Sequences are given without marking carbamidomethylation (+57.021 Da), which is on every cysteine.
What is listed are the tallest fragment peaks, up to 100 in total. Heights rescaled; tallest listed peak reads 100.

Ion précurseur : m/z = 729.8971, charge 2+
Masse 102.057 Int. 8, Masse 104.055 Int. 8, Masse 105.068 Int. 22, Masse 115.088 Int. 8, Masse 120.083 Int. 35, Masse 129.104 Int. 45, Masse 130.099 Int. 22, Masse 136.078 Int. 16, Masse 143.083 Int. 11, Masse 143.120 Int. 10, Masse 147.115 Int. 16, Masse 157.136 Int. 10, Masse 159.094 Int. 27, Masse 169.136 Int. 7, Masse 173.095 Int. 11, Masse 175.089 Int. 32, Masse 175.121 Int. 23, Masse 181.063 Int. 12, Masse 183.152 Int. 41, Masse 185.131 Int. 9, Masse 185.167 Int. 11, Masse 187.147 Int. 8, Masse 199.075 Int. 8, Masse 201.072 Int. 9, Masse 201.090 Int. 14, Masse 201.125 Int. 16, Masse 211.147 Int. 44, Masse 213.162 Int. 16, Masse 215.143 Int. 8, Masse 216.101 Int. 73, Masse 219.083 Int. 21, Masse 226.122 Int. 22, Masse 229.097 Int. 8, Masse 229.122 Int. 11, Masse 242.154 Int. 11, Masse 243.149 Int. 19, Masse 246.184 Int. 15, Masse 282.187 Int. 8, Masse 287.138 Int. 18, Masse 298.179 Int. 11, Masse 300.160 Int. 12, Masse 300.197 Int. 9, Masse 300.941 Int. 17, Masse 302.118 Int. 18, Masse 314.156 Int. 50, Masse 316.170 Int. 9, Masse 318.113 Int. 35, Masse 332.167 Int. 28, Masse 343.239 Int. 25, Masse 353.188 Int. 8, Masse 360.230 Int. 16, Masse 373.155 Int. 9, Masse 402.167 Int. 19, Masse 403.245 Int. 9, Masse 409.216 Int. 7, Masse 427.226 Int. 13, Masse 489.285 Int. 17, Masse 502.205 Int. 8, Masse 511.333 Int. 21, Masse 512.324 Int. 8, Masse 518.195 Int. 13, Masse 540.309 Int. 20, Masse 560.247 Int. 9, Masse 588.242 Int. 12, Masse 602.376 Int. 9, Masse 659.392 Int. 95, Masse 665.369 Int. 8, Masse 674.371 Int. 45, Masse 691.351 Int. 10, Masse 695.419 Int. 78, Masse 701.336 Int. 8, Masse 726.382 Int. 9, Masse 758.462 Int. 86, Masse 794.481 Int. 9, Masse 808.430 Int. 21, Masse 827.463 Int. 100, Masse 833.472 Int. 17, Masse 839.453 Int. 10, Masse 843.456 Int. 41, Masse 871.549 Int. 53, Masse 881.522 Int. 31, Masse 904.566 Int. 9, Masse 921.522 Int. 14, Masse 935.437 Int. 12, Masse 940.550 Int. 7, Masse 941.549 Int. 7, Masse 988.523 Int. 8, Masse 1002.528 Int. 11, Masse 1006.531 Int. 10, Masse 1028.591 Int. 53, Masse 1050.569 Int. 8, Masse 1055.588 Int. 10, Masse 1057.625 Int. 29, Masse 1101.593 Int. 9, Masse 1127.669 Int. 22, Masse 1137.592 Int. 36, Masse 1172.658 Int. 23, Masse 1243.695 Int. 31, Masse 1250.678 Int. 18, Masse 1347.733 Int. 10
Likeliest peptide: SQADWLVGLNVTR 99%
Mods: none; Chemical formula: C64H103N19O20; Calculated monoisotopic mass: 1457.7627 Da; Matched intensity: 25%; Backbone bonds with an ion: 9 of 12; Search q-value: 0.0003; Precursor neutral mass: 1457.780 Da; Stretches of unproven order: S1-Q2, N10-T12
Peak labels:
159.094 imm W
175.121 y1
199.075 b2-NH3
216.101 b2
287.138 b3
373.155 internal ADW
402.167 b4
489.285 y4
602.376 y5
659.392 y6
701.336 b6
758.462 y7
871.549 y8
1057.625 y9
1172.658 y10
1243.695 y11
Probably co-isolated: MSIVFSVPSPAPVK [z=2] - y1 147.115, b2 219.083, y2 246.184, b3 332.167, y3 343.239, y5 511.333, y7 695.419, y9 881.522, y10 1028.591

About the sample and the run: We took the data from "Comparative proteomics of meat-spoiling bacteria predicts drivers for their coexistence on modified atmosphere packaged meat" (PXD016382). Experimental condition: material: bacterial cells; medium: meat simulation medium; time: exponential growth phase. The peptides result from digestion with trypsin. Instrument: Q Exactive HF-X; fragmentation: HCD.